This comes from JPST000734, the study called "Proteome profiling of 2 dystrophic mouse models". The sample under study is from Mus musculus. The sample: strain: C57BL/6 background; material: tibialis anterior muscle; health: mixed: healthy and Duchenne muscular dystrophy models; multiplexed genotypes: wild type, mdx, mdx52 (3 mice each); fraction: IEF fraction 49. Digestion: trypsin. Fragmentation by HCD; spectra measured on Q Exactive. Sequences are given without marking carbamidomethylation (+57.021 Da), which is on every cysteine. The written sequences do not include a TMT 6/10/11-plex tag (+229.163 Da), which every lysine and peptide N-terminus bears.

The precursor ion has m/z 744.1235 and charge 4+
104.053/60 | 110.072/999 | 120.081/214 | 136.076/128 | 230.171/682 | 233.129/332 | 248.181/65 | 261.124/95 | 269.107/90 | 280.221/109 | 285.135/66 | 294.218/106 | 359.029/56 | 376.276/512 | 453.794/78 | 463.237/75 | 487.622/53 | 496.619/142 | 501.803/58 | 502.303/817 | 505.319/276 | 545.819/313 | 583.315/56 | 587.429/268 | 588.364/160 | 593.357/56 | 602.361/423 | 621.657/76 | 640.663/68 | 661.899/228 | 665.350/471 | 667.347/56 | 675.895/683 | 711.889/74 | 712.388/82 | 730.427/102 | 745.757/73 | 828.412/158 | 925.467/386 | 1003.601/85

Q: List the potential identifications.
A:
  KPFGN[Deamidated]SLFHMEDGEPYCEK (confidence 0.95)

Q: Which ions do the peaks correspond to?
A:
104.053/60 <imm(M)> | 110.072/999 <imm(H)> | 120.081/214 <imm(F)> | 136.076/128 <imm(Y)> | 230.171/682 <intact tag> | 233.129/332 <internal-PY-CO> | 248.181/65 <unknown> | 261.124/95 <internal-PY> | 269.107/90 <internal-HM> | 280.221/109 <unknown> | 285.135/66 <internal-FH> | 294.218/106 <b1++> | 359.029/56 <unknown> | 376.276/512 <y1+> | 453.794/78 <unknown> | 463.237/75 <y5++> | 487.622/53 <unknown> | 496.619/142 <b9+++> | 501.803/58 <unknown> | 502.303/817 <b5++> | 505.319/276 <y2+> | 545.819/313 <b6++> | 583.315/56 <b11+++> | 587.429/268 <b1+> | 588.364/160 <unknown> | 593.357/56 <b7-H2O++> | 602.361/423 <b7++> | 621.657/76 <b12+++> | 640.663/68 <b13+++> | 661.899/228 <unknown> | 665.350/471 <y3+> | 667.347/56 <unknown> | 675.895/683 <b8++> | 711.889/74 <unknown> | 712.388/82 <unknown> | 730.427/102 <unknown> | 745.757/73 <unknown> | 828.412/158 <y4+> | 925.467/386 <y5+> | 1003.601/85 <b5+>

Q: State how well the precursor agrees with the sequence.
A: That is an error of -0.3 ppm, since the calculated m/z is 744.1237.

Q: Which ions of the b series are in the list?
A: b1, b5, b6, b7, b8, b9, b11, b12 and b13.